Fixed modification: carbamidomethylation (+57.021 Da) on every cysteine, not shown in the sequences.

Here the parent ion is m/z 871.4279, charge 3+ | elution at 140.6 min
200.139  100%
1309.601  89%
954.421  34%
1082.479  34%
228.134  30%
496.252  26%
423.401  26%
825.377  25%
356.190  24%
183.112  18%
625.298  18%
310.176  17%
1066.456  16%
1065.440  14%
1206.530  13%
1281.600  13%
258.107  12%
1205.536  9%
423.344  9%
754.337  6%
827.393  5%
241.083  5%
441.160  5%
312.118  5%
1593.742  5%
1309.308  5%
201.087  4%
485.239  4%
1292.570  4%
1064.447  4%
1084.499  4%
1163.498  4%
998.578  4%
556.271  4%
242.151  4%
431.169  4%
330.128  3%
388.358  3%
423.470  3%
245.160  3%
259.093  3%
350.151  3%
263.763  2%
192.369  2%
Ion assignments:
y2+: 310.176
y3+: 496.252
y4+: 625.298
y5+: 754.337
y6+: 825.377
y7+: 954.421
y8+: 1082.479
y10+: 1309.601
y10-NH3+: 1292.570
int(AK): 200.139
int(EA): 201.087
int(NL): 228.134
int(EE-H2O): 241.083
int(LQ): 242.151
int(QE): 258.107
int(EE): 259.093
int(EAE-H2O): 312.118
int(EAE): 330.128
int(WY): 350.151
int(NLQ): 356.190
int(NLQE): 485.239
Sequences that fit:
1) [Carbamyl]-VRQQYESVAAKNLQEAEEWYK (high, 90%)
Chemical formula: C115H174N32O38; Precursor mass error: -1.8 ppm; From protein: Vimentin (VIM, P08670); Taxon: Homo sapiens

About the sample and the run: Material from Homo sapiens was analysed. Sample details: material: ectopic endometriotic stromal cells; method: SILAC spike-in standard, Q Exactive LC-MS/MS. The spectra were recorded with HCD fragmentation.